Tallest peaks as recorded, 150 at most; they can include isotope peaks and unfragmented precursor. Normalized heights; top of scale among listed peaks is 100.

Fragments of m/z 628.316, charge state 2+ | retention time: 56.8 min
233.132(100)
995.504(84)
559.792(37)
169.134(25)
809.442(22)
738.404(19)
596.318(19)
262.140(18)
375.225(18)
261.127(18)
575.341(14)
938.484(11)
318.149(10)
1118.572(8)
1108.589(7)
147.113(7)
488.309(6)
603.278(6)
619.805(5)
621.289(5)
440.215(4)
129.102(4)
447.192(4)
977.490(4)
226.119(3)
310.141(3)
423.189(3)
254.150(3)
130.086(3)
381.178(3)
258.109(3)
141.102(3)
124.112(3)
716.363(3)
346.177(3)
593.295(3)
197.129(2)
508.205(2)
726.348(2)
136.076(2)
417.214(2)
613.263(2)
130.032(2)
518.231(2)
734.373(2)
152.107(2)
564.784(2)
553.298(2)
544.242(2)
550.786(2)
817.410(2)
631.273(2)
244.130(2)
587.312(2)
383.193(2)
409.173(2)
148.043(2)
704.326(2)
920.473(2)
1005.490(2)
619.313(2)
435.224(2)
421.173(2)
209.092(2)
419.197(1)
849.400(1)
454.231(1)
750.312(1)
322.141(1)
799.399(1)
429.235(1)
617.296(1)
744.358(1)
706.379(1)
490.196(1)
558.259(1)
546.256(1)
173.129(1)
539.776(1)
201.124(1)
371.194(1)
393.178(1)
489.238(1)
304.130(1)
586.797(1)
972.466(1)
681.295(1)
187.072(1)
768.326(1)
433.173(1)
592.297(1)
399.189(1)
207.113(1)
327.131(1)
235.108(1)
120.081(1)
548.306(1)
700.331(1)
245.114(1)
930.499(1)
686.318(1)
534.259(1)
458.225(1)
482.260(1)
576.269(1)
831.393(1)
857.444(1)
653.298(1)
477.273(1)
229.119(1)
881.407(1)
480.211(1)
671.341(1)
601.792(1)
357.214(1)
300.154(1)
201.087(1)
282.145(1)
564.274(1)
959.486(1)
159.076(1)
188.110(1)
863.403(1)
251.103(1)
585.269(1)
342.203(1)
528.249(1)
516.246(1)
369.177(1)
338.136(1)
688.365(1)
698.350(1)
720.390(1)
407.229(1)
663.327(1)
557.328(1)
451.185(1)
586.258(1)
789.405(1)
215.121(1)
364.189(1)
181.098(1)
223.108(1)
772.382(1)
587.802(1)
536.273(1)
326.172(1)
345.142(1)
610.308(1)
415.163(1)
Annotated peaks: 147.11: y1; 262.14: y2; 375.23: y3; 488.31: y4; 575.34: y5; 738.40: y6; 809.44: y7; 938.48: y8; 995.50: y9; 1108.59: y10; 261.13: b2; 318.15: b3; 447.19: b4; 518.23: b5; 681.30: b6; 768.33: b7; 881.41: b8; 129.10: y1-H2O; 130.09: y1-NH3; 244.13: y2-H2O; 245.11: y2-NH3; 357.21: y3-H2O; 557.33: y5-H2O; 720.39: y6-H2O; 920.47: y8-H2O; 977.49: y9-H2O; 197.13: b2-CH4SO; 254.15: b3-CH4SO; 383.19: b4-CH4SO; 454.23: b5-CH4SO; 617.30: b6-CH4SO; 704.33: b7-CH4SO; 750.31: b7-H2O; 817.41: b8-CH4SO; 863.40: b8-H2O; 930.50: b9-CH4SO; 233.13: a2; 419.20: a4; 653.30: a6; 596.32: precursor-CH4SO²⁺; 619.31: precursor-H2O²⁺; 619.81: precursor-NH3²⁺; 159.08: GE-CO internal; 173.13: SI-CO internal; 187.07: GE internal; 201.09: EA internal; 201.12: SI internal; 207.11: AY-CO internal; 223.11: YS-CO internal; 229.12: ID internal; 235.11: AY internal; 251.10: YS internal; 258.11: GEA internal; 282.15: IGE-H2O internal; 300.15: IGE internal; 304.13: AYS-H2O internal; 322.14: AYS internal; 342.20: IID internal; 346.18: YSI-H2O internal; 364.19: YSI internal; 371.19: IGEA internal; 421.17: GEAY internal; 429.24: SIID internal; 435.22: AYSI internal; 451.19: EAYS internal; 477.27: YSII internal; 136.08: imm. Y
Possible peptides:
  M[Oxidation]IGEAYSIIDK | very high
PTMs: oxidation on M1
Chemical formula: C55H90N12O19S
Taxon: Pisum sativum
Observed mass: 1254.617 Da
Residues whose order the peaks leave open: none

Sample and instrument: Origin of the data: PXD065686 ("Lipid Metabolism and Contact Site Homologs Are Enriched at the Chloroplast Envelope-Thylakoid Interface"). The sample was prepared from Lathyrus oleraceus. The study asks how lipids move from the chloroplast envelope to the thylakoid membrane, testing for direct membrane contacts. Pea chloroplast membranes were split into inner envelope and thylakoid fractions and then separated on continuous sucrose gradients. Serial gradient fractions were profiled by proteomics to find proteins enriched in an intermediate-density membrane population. Recorded for this sample: material: chloroplast membrane fraction; extract: sucrose gradient membrane fraction, in-gel tryptic digest. The digesting enzyme was trypsin. Instrument used: Orbitrap Eclipse.